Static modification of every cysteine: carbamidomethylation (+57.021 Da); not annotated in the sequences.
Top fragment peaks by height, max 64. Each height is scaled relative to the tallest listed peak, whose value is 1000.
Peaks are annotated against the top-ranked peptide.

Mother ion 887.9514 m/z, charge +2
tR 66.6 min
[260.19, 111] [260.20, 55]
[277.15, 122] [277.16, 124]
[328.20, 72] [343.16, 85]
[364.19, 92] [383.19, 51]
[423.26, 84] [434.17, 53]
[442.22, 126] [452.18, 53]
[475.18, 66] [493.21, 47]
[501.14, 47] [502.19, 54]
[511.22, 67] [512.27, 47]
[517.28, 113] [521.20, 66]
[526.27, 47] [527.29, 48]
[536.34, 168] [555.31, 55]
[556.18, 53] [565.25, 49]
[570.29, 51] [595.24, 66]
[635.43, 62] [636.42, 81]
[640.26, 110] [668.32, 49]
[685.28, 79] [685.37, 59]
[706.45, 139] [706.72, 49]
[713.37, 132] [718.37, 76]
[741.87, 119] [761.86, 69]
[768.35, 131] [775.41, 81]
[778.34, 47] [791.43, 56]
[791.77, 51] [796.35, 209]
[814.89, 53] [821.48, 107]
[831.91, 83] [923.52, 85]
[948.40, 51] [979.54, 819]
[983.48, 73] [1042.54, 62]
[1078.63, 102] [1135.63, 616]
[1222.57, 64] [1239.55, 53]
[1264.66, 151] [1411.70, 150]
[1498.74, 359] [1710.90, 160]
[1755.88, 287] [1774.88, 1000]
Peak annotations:
- 260.19: y2 +LK
- 423.26: y3 +Y
- 536.34: y4 +I
- 706.45: y6 +AV
- 821.48: y7 +D
- 979.54: y9 +GT
- 1078.63: y10 +V
- 1135.63: y11 +G
- 1264.66: y12 +E
- 1411.70: y13 +M(+15.99)
- 1498.74: y14 +S
- 277.15: b2 +LY
- 364.19: b3 +S
- 511.22: b4 +M(+15.99)
- 640.26: b5 +E
- 796.35: b7 +GV
- 1239.55: b12
- 493.21: b4-H2O
- 778.34: b7-H2O
- 768.35: a7
- 1774.88: prec
- 343.16: internal EGVG
Peptide: LYSM(+15.99)EGVGTDAVIYLK (firm, 99%)
Modifications: oxidation on M4; Molecular formula: C80H127N17O26S; Precursor mass error: +1.3 ppm; Share of listed intensity explained: 60%; Bonds covered: 11 of 15; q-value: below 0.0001; Protein: Protein-serine/threonine kinase (PDK3, A6QLG3); Protein positions: 344-359; Observed mass: 1773.888 Da; Order taken from the database: L1-Y2, G8-T9, A11-V12, L15-K16

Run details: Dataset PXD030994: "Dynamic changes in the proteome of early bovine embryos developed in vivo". This one is from Bos taurus. The study follows proteome changes across preimplantation development of bovine embryos produced in vivo in superovulated, inseminated donor cows. Pools of embryos at successive stages (8-12 cell, morula, compact morula, blastocyst in these runs) were compared by label-free spectral counting, with pairwise comparisons between consecutive stages. Conditions of this sample: strain: Holstein (donor dams); material: pooled embryos; setting: developed in vivo; time: 8-12 cell stage. The protein sample was treated with trypsin for digestion. Measured on timsTOF Pro.